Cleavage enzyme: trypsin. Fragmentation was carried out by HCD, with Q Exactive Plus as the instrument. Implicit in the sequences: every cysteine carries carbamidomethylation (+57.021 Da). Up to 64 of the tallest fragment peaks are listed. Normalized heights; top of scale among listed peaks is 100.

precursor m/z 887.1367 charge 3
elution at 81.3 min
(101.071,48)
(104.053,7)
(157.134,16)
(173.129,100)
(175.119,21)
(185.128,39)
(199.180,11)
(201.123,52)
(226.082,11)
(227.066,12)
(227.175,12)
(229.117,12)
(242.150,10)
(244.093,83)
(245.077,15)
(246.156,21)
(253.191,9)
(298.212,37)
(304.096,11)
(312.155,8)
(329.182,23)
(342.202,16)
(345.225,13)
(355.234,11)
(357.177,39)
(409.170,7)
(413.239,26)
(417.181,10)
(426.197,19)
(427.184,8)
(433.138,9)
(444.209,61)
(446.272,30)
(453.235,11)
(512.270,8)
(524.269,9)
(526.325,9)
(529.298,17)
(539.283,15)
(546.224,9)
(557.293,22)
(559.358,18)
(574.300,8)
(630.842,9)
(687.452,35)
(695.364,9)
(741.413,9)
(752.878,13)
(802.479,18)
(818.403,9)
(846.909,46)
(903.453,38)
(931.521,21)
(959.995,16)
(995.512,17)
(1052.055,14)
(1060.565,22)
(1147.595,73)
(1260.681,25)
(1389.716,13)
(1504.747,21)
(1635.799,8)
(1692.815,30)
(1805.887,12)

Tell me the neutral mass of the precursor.
Evaluating 3 × (m/z − 1.00728) gives 2658.388 Da.

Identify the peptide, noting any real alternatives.
SLQDIIAILGMDELSEEDKLTVAR 99%

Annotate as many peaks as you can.
imm Q = 101.071, imm M = 104.053, int IA-CO = 157.134, a2 = 173.129, y1 = 175.119, int IA = 185.128, int II-CO = 199.180, b2 = 201.123, int DE-H2O = 227.066, int II = 227.175, int DI = 229.117, int LQ = 242.150, int QD = 244.093, int DE = 245.077, y2 = 246.156, int IIA = 298.212, int GMD = 304.096, b3-NH3 = 312.155, b3 = 329.182, int DII = 342.202, y3 = 345.225, int AILG = 355.234, int LQD = 357.177, int DIIA = 413.239, int LGMD = 417.181, b4-H2O = 426.197, b4-NH3 = 427.184, int GMDE = 433.138, b4 = 444.209, y4 = 446.272, a5 = 529.298, b5-H2O = 539.283, b5 = 557.293, y5 = 559.358, y10++ = 574.300, y11++ = 630.842, y6 = 687.452, y12++ = 695.364, b7 = 741.413, y13++ = 752.878, y7 = 802.479, y14++ = 818.403, y15++ = 846.909, y16++ = 903.453, y8 = 931.521, y17++ = 959.995, y18++ = 995.512, y19++ = 1052.055, y9 = 1060.565, y10 = 1147.595, y11 = 1260.681, y12 = 1389.716, y13 = 1504.747, y14 = 1635.799, y15 = 1692.815, y16 = 1805.887